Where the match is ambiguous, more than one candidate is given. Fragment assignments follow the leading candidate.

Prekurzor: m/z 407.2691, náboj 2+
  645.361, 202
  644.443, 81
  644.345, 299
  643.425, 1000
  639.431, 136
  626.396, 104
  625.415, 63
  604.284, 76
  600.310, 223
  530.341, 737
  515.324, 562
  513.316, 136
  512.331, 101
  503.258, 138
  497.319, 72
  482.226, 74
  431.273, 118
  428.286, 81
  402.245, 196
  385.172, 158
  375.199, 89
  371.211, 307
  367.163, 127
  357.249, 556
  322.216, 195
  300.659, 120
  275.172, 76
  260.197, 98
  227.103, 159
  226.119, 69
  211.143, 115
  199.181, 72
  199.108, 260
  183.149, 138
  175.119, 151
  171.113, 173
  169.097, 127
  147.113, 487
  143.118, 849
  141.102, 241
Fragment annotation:
643.425	y6
143.118	a2
530.341	y5
147.113	y1
322.216	y6(2+)
171.113	b2
513.316	y5-NH3
431.273	y4
626.396	y6-NH3
275.172	y3
Peptide: GLIVRGAK
ID confidence: 99%
Molecular formula: C36H68N12O9; Precursor error: +0.5 ppm; Intensity explained: 43%; Residues the ladder does not order: G1-L2, G6-A7

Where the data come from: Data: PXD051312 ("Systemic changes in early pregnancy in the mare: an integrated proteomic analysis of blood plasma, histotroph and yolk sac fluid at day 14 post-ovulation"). Organism of origin: Equus caballus. Enzyme used for proteolysis: trypsin. The method of fragmentation was HCD.